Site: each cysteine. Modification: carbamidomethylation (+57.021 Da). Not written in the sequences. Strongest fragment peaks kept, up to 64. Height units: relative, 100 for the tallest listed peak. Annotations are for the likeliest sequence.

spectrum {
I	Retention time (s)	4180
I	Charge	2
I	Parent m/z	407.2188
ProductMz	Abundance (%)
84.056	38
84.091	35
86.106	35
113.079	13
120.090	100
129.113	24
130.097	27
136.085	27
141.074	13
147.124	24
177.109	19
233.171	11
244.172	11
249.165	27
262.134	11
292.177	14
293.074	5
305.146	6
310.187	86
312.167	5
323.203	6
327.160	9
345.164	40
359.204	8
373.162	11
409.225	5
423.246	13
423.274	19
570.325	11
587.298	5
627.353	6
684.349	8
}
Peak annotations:
y2 +YK: 310.187
y3 +L: 423.274
y4 +F: 570.325
y5 +G: 627.353
y6 +G: 684.349
b4-H2O: 373.162
Possible peptides:
#1 EGGFLYK, probability 0.99
Modified residues: none | Calculated monoisotopic mass: 812.4069 Da | Error: +19.9 ppm | Bond coverage: 5 of 6 | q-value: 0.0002 | Observed mass: 812.423 Da

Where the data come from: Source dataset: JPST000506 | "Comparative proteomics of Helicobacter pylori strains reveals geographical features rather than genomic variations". The sample: organism: Helicobacter pylori. Digestion of the proteins employed trypsin.